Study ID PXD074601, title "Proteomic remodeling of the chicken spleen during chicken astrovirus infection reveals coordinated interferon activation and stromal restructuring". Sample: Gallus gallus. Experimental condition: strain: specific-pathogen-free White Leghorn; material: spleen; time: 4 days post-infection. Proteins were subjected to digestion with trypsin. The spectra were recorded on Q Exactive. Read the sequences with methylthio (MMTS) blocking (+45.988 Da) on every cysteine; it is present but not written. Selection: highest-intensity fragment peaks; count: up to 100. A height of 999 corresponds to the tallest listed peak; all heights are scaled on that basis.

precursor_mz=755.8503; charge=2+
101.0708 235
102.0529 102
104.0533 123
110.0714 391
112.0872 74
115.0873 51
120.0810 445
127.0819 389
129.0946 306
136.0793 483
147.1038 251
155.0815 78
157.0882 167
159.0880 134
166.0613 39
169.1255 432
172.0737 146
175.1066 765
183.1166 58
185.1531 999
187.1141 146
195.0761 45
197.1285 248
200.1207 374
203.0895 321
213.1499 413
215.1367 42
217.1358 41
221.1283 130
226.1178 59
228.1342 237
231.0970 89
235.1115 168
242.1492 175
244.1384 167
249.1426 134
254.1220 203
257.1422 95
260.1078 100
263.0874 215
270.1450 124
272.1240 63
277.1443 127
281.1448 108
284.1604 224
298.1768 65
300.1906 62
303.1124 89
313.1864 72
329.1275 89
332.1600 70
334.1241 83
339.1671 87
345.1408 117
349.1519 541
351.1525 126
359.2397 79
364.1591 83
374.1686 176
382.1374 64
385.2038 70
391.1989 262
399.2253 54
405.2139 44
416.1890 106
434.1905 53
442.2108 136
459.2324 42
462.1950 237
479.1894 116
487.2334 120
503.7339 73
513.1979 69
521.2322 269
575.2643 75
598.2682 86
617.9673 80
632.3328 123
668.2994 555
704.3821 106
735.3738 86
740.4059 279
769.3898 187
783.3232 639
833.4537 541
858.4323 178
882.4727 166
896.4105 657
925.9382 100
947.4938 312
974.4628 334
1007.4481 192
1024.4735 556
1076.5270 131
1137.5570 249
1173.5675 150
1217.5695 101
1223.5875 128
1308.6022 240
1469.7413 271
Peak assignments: y5 521.2322, y6 +F 668.2994, y7 +D 783.3232, y8 +I 896.4105, y9 +Q 1024.4735, y10 +L 1137.5570, y12 +GN 1308.6022, b3 +AMG 260.1078, b5 +NL 487.2334, y2-H2O 244.1384, y3-NH3 332.1600, y9-NH3 1007.4481, y9-H2O++ 503.7339, b6-NH3 598.2682, int. MGN 303.1124, imm Q 101.0708, imm M 104.0533, imm R-NH3 112.0872, imm F 120.0810
Leading candidate: AMGNLQIDFGDSSR [99%]
Chemical formula: C62H99N19O23S
Mass error: -1.4 ppm
Explained intensity: 25%
Bond coverage: 8 of 13
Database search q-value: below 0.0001
Organism: Gallus gallus